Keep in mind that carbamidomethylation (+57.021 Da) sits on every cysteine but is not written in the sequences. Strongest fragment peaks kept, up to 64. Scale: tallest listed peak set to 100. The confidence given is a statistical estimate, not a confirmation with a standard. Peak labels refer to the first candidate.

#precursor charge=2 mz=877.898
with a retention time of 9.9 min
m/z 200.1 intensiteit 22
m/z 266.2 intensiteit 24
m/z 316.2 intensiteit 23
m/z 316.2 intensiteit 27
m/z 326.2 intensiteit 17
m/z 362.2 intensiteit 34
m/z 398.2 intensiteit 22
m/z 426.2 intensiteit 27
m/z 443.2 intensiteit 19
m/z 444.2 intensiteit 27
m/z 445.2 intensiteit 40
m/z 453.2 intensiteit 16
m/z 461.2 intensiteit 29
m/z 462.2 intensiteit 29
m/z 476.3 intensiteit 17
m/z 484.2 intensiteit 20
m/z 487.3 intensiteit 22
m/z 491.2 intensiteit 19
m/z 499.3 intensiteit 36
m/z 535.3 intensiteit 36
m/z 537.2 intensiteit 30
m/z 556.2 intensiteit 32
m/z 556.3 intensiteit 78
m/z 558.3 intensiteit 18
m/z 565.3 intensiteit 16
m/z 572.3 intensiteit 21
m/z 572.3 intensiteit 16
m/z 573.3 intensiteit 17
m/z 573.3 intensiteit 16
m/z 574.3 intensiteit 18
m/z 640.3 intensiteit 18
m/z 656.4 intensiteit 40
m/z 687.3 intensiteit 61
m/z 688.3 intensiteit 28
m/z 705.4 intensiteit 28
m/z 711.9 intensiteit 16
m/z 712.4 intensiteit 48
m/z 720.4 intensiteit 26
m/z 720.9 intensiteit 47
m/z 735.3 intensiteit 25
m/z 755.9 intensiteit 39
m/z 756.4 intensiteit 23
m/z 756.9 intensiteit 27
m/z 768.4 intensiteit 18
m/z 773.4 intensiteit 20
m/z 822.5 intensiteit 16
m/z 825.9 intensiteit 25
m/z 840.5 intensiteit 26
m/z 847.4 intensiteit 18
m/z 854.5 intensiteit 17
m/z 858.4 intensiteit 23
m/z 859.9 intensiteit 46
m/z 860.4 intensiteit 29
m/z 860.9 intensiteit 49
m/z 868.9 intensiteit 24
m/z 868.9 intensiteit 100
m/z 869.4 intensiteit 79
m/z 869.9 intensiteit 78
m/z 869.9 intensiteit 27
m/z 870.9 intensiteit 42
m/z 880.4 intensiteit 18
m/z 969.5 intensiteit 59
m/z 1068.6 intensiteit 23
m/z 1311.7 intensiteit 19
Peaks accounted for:
y3 +TNK	362.2
y4 +H	499.3
y5 +G	556.3
y7 +GV	712.4
y8 +Q	840.5
y9 +E	969.5
y10 +V	1068.6
y12 +QD	1311.7
y12^2+	656.4
y13^2+ +Q	720.4
y14^2+ +A	755.9
b3 +EDA	316.2
b4 +Q	444.2
b5 +Q	572.3
b6 +D	687.3
y8-H2O	822.5
b4-H2O	426.2
b7-H2O	768.4
parent-H2O^2+	868.9
b6 13C	688.3
Peptide: EDAQQDVEQGVGHTNK (99%)
PTMs: none
Molecular formula: C70H111N23O30
Calculated mass: 1753.7867 Da
Protein match: Protein SSO2 (SSO2, P39926)
Protein positions: 240-255
Protein's organism: Saccharomyces cerevisiae
Precursor neutral mass: 1753.781 Da
Cleavage: one end was not made by the enzyme
Residues whose order the peaks leave open: E1-D2, G10-V11, T14-K16

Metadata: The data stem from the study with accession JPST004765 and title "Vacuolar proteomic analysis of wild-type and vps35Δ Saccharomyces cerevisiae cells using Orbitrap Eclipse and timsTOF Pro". Species of origin: Saccharomyces cerevisiae. Digest: trypsin. Fragment masses are of low resolution, good to about 0.5 m/z.